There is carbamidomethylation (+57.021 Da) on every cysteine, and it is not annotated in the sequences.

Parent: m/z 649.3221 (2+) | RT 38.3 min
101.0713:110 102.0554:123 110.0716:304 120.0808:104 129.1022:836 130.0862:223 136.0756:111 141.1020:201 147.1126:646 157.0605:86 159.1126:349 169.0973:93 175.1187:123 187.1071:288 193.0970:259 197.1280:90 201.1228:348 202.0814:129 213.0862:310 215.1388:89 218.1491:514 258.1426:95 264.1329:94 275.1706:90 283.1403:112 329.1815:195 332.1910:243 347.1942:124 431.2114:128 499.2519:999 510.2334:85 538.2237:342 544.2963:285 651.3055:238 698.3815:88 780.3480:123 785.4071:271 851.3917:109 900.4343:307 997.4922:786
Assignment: VSNPDSTHIEAK, almost certain
Formula: C54H88N16O21; Monoisotopic mass: 1296.6310 Da; Mass error: -1.0 ppm; Intensity explained: 76%; Species: Danio rerio
Assigned peaks: y1 at 147.1126, y2 at 218.1491, y3 at 347.1942, y6 at 698.3815, y7 at 785.4071, y8 at 900.4343, y9 at 997.4922, y9(2+) at 499.2519, b2 at 187.1071, y1-18 at 129.1022, y1-17 at 130.0862, y2-17 at 201.1228, y3-18 at 329.1815, b2-18 at 169.0973, b3-18 at 283.1403, a2 at 159.1126, int(SN) at 202.0814, int(PD) at 213.0862, int(PDSTH) at 538.2237, int(PDSTHI) at 651.3055, immonium E at 102.0554, immonium H at 110.0716

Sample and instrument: Material from Danio rerio was analysed. Protease: trypsin. Acquisition was done on Q Exactive.